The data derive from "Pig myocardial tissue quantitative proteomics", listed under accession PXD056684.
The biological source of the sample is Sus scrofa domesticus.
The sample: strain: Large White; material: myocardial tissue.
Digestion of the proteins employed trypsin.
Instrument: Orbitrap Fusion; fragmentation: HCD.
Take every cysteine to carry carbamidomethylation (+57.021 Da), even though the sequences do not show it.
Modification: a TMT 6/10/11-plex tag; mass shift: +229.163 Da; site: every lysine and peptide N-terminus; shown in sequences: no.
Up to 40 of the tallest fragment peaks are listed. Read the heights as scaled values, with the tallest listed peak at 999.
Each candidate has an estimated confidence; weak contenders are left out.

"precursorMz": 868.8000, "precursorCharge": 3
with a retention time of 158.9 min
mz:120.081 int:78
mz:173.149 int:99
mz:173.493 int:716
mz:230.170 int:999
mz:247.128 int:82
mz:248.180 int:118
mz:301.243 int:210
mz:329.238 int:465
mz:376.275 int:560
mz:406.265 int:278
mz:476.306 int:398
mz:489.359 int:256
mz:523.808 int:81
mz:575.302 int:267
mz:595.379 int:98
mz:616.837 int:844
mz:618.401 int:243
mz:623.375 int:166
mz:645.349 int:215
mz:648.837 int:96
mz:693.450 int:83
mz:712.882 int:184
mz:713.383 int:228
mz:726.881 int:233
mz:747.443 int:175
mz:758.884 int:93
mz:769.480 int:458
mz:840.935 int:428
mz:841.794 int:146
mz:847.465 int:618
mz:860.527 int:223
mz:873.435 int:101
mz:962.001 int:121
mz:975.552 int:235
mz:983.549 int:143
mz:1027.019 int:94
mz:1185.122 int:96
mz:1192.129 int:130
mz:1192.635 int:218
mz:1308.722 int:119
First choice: M[Oxidation]FDKNADGYIDLEELK
Probability correct: 0.99
PTMs: oxidation on M1 | Molecular formula: C108[13C]12H189N22[15N]3O36S | Theoretical neutral mass: 2603.3761 Da | Share of listed intensity explained: 39% | Bonds covered: 9 of 15 | From protein: Troponin C, slow skeletal and cardiac muscles (TNNC1, P63317) | Location: 103-118 | Protein's organism: Sus scrofa | Measured neutral mass: 2603.378 Da | Residues whose order the peaks leave open: M1-D3, K4-D7, G8-Y9
What each peak is: 120.081 (immonium F) | 230.170 (cleaved tag) | 376.275 (y(1)) | 489.359 (y(2)) | 575.302 (b(3)-CH4SO) | 618.401 (y(3)) | 648.837 (b(7)^2+) | 747.443 (y(4)) | 758.884 (b(9)^2+) | 847.465 (parent-CH4SO^3+) | 860.527 (y(5)) | 975.552 (y(6)) | 983.549 (y(13)^2+) | 1308.722 (y(9))